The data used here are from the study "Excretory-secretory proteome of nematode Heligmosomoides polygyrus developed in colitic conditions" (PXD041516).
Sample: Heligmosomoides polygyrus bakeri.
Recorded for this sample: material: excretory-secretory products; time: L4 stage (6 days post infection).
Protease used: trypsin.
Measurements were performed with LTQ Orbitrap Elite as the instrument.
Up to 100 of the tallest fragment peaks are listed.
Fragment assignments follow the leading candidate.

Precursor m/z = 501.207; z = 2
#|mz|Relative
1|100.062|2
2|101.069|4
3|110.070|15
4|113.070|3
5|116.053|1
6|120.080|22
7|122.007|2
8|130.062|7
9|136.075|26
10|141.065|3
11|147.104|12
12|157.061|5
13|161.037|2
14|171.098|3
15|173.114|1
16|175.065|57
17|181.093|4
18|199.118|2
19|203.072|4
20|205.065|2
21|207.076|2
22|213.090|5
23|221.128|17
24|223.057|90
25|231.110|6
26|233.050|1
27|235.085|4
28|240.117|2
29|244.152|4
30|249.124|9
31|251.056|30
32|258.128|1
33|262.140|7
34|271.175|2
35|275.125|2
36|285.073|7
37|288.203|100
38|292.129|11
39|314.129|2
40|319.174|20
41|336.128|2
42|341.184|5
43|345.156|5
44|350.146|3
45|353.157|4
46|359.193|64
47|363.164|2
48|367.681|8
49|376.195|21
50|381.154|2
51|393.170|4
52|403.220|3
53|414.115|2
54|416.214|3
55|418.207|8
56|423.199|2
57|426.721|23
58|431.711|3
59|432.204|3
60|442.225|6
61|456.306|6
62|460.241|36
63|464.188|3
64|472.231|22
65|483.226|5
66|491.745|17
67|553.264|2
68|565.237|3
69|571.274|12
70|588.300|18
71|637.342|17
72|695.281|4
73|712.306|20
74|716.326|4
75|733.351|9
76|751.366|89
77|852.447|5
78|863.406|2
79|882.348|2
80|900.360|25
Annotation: 262.140 -> y2 +DK; 359.193 -> y3 +P; 460.241 -> y4 +T; 588.300 -> y5 +Q; 751.366 -> y6 +Y; 900.360 -> y7 +C[Methylthio]; 414.115 -> b3 +TC[Methylthio]Y; 341.184 -> y3-H2O; 571.274 -> y5-NH3; 733.351 -> y6-H2O; 882.348 -> y7-H2O; 223.057 -> a2; 292.129 -> internal YQ; 101.069 -> Imm-Q; 136.075 -> Imm-Y
Sequence: TC[Methylthio]YQTPDK (99%)
PTMs: methylthio (MMTS) blocking on C2
Chemical formula: C41H64N10O15S2
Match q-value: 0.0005
Taxon: Heligmosomoides polygyrus
Measured neutral mass: 1000.399 Da